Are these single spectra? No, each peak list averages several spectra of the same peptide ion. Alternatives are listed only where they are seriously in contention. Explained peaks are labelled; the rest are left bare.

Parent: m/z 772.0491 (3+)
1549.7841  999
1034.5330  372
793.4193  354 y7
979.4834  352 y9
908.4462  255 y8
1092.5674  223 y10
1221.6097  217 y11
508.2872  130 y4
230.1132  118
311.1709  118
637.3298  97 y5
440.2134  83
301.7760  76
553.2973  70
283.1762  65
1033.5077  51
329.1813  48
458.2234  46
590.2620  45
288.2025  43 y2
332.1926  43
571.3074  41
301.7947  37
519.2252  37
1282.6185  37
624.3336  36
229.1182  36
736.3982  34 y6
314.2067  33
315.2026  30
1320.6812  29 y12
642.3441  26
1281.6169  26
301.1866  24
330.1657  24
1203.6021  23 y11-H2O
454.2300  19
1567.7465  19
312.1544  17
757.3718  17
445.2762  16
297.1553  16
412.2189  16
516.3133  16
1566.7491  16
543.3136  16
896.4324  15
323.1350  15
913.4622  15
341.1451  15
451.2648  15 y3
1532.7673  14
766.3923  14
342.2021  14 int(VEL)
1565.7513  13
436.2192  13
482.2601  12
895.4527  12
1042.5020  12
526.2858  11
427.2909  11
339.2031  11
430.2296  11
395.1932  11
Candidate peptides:
1. VTAVDAKGAT(+79.97)VELADGVEGYLR: low, 55%
2. VT(+79.97)AVDAKGATVELADGVEGYLR: low, 45%
Protein: Small ribosomal subunit protein bS1 (rpsA, P0AG67)
Protein positions: 458-479

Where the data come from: Sample organism: Escherichia coli. The method of fragmentation was HCD.